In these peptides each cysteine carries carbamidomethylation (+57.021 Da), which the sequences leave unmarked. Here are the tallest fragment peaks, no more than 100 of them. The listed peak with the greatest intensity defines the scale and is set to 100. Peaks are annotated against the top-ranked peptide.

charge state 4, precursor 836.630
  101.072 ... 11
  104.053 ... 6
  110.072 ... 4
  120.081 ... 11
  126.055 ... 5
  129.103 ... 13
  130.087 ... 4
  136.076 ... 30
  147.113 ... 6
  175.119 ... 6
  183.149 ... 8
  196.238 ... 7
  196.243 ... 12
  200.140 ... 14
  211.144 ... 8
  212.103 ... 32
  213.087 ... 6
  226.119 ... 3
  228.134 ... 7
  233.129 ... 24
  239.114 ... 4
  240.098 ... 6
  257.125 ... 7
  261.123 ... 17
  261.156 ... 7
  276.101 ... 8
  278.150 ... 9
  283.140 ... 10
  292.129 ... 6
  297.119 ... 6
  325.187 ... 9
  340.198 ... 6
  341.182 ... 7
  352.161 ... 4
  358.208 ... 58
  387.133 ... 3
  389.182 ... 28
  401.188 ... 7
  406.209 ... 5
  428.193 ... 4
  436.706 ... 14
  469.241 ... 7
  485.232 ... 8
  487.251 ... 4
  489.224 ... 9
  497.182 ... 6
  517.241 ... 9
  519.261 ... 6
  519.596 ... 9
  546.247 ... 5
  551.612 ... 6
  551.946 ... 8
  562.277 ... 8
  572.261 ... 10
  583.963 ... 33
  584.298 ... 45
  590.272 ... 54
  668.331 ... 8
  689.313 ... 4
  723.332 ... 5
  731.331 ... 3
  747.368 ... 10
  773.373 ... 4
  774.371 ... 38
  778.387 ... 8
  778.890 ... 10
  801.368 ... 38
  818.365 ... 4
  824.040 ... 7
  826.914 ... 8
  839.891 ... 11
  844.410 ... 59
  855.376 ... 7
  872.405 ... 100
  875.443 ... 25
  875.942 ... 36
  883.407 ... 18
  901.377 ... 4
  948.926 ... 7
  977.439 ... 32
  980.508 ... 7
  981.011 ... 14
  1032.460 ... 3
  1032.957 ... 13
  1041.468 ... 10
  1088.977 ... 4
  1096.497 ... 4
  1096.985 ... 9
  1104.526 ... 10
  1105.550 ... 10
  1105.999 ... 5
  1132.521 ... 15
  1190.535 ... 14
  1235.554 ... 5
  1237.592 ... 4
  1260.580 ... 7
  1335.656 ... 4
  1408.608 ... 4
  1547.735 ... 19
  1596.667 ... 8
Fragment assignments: {"y1": 147.113, "y2": 261.156, "y3": 358.208, "y4": 487.251, "y6": 747.368, "y13 3+": 517.241, "b4": 489.224, "b5": 590.272, "b7": 801.368, "b7 2+": 401.188, "b8": 872.405, "b8 2+": 436.706, "b9 2+": 485.232, "b10": 1132.521, "b11": 1260.580, "b13 2+": 723.332, "y1-H2O": 129.103, "y1-NH3": 130.087, "y3-H2O": 340.198, "y3-NH3": 341.182, "y4-H2O": 469.241, "b5-H2O": 572.261, "b8-NH3": 855.376, "b8-NH3 2+": 428.193, "a5": 562.277, "a7": 773.373, "a8": 844.410, "a10": 1104.526, "GMS internal": 276.101, "PNA internal": 283.140, "PYQ internal": 389.182, "immonium Q": 101.072, "immonium M": 104.053, "immonium Y": 136.076}
Best hit: RNSMTPNAPYQQGMSMPDVM(+15.99)GRMPYEPNK
How sure: low, 45%
Next best: RNSMTPNAPYQQGMSM(+15.99)PDVMGRMPYEPNK (very low, 20%); RNSMTPNAPYQQGMSMPDVMGRM(+15.99)PYEPNK (very low, 15%); RNSMTPNAPYQQGM(+15.99)SMPDVMGRMPYEPNK (very low, 15%)
Localization is not certain.
From protein: AT-rich interactive domain-containing protein 1B (ARID1B, Q8NFD5)
Protein positions: 1321-1349
Taxon: Homo sapiens
Observed mass: 3342.491 Da

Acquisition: Origin (species): Homo sapiens. Sample conditions: strain: HEK293; material: cells; fraction: 01. The digesting enzyme was trypsin. Which fragmentation method? HCD.